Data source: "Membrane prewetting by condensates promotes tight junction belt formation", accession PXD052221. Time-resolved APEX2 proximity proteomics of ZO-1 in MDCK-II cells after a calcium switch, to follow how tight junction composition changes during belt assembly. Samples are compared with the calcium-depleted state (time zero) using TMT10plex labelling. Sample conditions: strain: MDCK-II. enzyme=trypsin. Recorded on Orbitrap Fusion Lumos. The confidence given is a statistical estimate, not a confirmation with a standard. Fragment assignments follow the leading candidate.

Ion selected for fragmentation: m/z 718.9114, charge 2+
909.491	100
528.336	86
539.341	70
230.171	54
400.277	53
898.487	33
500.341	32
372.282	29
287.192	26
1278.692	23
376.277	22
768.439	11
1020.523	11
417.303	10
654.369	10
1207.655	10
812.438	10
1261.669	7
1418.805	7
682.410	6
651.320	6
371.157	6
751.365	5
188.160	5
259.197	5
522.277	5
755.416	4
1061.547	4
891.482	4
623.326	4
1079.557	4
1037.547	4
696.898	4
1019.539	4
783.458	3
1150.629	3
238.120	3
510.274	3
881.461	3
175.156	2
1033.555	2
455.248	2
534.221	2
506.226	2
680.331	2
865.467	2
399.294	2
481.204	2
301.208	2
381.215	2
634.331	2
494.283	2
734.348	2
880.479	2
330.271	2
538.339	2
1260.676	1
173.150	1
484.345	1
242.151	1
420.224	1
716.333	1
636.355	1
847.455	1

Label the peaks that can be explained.
376.277 (y1), 539.341 (y2), 654.369 (y3), 755.416 (y4), 812.438 (y5), 909.491 (y6), 455.248 (y6++), 1037.547 (y7), 1150.629 (y8), 287.192 (b1), 400.277 (b2), 528.336 (b3), 682.410 (b5), 783.458 (b6), 898.487 (b7), 1061.547 (b8), 636.355 (y3-H2O), 891.482 (y6-H2O), 1019.539 (y7-H2O), 1020.523 (y7-NH3), 510.274 (y7-H2O++), 880.479 (b7-H2O), 881.461 (b7-NH3), 259.197 (a1), 372.282 (a2), 500.341 (a3), 1033.555 (a8), 242.151 (internal LQ), 371.157 (internal PGTD), 534.221 (internal PGTDY), 230.171 (cleaved tag)

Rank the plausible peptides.
(+229.16)-GLQPGTDYK(+229.16), probability 0.99

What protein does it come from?
Fibronectin (FN1, Q28275), residues 1821 to 1829; the same sequence is also encoded elsewhere (other genes: 2).

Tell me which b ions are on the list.
b1, b2, b3, b5, b6, b7 and b8.

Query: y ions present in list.
y1, y2, y3, y4, y5, y6, y7 and y8.